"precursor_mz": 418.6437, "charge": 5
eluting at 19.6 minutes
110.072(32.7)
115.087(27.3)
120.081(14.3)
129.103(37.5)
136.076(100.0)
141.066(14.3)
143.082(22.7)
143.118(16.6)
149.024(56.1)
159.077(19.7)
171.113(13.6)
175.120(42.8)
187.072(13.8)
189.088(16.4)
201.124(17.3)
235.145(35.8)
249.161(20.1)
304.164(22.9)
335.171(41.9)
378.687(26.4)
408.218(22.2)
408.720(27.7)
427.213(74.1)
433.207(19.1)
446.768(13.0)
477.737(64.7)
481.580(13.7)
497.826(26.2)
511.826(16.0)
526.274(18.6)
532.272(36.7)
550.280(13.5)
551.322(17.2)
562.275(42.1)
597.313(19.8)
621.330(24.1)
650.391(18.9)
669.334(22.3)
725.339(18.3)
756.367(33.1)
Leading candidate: AATKKPVVNIITPSHVEER
Posterior probability: 0.99
Theoretical neutral mass: 2088.1691 Da | Mass error: +6.2 ppm | Matched intensity: 44% | Protein match: Kynureninase (KYNU, Q16719) | Position in protein: 381-399 | Taxon: Homo sapiens | Precursor neutral mass: 2088.182 Da
Fragment matches:
y7++: 427.21
y8++: 477.74
y1: 175.12
y5++: 335.17
y4: 532.27
y6: 756.37
imm. H: 110.07
a2: 115.09
y6++: 378.69
y2: 304.16
b2: 143.08
y5: 669.33
y3: 433.21
b10++: 511.83
b9-NH3++: 446.77

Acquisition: Material from Homo sapiens was analysed. Conditions of this sample: material: macrophage secretome; strain: primary macrophages; method: LC-MS/MS, Q Exactive. The proteins underwent trypsin digestion. Frag. method: HCD.